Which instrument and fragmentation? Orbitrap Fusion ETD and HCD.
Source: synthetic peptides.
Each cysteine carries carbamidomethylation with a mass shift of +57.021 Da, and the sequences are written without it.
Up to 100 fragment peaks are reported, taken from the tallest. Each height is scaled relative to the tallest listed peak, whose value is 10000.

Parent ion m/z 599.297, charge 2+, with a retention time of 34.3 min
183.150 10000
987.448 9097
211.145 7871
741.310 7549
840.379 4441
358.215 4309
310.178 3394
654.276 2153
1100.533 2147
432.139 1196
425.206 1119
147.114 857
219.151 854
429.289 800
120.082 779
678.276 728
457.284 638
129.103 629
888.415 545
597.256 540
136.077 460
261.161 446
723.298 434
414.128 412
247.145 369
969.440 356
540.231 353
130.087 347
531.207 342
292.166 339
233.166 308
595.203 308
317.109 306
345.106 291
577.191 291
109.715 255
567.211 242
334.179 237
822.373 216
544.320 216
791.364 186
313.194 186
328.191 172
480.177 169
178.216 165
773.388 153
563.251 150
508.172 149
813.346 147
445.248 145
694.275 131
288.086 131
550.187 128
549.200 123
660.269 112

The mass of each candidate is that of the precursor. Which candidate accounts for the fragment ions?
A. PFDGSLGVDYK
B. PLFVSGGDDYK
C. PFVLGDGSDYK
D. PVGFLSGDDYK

B (PLFVSGGDDYK). Matched fragment ions of the b and y series: 6 for A, 16 for B, 8 for C and 8 for D.

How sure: high, 99%
Peak labels:
- a2, 183.150
- y9, 987.448
- b2, 211.145
- y7, 741.310
- y8, 840.379
- b3, 358.215
- y2, 310.178
- y6, 654.276
- y10, 1100.533
- y3, 425.206
- y1, 147.114
- internal-FV-CO, 219.151
- a4, 429.289
- immonium F, 120.082
- b4, 457.284
- y1-H2O, 129.103
- b9, 888.415
- y5, 597.256
- immonium Y, 136.077
- internal-LF, 261.161
- y7-H2O, 723.298
- internal-FV, 247.145
- y9-H2O, 969.440
- y4, 540.231
- y1-NH3, 130.087
- y2-H2O, 292.166
- internal-LF-CO, 233.166
- internal-SGGD, 317.109
- internal-GGDD, 345.106
- internal-FVS, 334.179
- y8-H2O, 822.373
- b5, 544.320
- b8, 773.388
- internal-GDD, 288.086